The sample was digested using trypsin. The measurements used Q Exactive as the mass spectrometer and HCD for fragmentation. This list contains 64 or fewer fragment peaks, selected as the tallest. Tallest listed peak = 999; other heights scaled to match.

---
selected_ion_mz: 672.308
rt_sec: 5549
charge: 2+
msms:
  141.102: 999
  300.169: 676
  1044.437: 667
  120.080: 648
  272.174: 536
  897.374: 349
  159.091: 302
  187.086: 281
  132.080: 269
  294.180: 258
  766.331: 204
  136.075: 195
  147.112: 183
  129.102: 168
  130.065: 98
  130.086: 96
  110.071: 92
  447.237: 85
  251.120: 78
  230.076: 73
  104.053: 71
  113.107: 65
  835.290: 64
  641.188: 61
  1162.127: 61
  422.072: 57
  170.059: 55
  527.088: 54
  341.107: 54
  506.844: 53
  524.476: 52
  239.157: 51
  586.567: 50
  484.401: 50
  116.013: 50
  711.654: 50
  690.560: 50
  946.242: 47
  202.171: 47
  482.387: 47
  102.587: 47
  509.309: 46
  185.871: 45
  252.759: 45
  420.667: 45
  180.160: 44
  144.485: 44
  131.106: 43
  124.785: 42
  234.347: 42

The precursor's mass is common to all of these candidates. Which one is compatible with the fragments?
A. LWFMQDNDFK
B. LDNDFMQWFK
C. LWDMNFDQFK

Answer: A (LWFMQDNDFK). Matched b and y fragment ions: 7 for A, 2 for B and 4 for C.

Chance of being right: 98%
Ion assignments: [(104.05, "immonium M"), (120.08, "immonium F"), (129.10, "y1-H2O"), (130.09, "y1-NH3"), (147.11, "y1"), (159.09, "immonium W"), (230.08, "DN internal"), (272.17, "a2"), (294.18, "y2"), (300.17, "b2"), (447.24, "b3"), (766.33, "y6"), (897.37, "y7"), (1044.44, "y8")]